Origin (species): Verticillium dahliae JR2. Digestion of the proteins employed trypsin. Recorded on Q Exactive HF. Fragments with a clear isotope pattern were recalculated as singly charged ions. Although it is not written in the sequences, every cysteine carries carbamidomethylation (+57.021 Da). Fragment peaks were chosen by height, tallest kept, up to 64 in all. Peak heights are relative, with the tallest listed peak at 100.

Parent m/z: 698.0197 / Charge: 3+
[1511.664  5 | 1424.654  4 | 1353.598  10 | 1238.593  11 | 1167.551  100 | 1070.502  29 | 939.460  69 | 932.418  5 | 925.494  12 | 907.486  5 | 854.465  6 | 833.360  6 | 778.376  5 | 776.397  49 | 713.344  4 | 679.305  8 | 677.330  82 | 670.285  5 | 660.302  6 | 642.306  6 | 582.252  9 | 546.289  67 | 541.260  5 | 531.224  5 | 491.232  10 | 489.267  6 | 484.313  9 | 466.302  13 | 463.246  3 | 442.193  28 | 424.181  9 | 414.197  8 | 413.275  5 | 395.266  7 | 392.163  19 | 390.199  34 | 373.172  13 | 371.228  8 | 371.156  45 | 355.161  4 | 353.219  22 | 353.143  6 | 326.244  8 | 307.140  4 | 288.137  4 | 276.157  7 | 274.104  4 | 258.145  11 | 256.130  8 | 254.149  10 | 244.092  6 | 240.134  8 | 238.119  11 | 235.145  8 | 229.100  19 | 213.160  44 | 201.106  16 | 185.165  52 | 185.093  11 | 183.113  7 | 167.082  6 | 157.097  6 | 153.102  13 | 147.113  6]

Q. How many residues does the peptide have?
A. A total of 20 residues.

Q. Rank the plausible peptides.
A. VIISAPSADAPMYVMGVNEK
Confidence: firm, 99%
Runners-up: -

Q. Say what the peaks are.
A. 147.113 y1, 157.097 internal GV, 167.082 internal PS-H2O, 185.093 internal PS, 185.165 a2, 201.106 internal PM-CO, 213.160 b2, 229.100 internal PM, 238.119 internal SAP-H2O, 244.092 internal NE, 256.130 internal SAP, 258.145 y2-H2O, 274.104 internal SAD, 276.157 y2, 288.137 internal VMG, 326.244 b3, 355.161 internal ADAP, 371.156 internal PSAD, 373.172 y3-NH3, 390.199 y3, 392.163 internal PMY, 395.266 b4-H2O, 413.275 b4, 442.193 internal PSADA, 466.302 b5-H2O, 484.313 b5, 489.267 y4, 491.232 internal PMYV, 546.289 y5, 660.302 y6-NH3, 677.330 y6, 776.397 y7, 854.465 b9, 907.486 b10-H2O, 925.494 b10, 939.460 y8, 1070.502 y9, 1167.551 y10, 1238.593 y11, 1424.654 y13

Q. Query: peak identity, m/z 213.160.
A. m/z 213.160 is assigned as b2, that is, the first 2 residues (VI), charge 1+.

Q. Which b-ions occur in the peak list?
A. b2, b3, b4, b5, b9 and b10.

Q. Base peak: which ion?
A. m/z 1167.551 corresponds to y10, i.e. the last 10 residues (PMYVMGVNEK), charge 1+.

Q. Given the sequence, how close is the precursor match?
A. Error -0.4 ppm vs. calculated m/z 698.0200.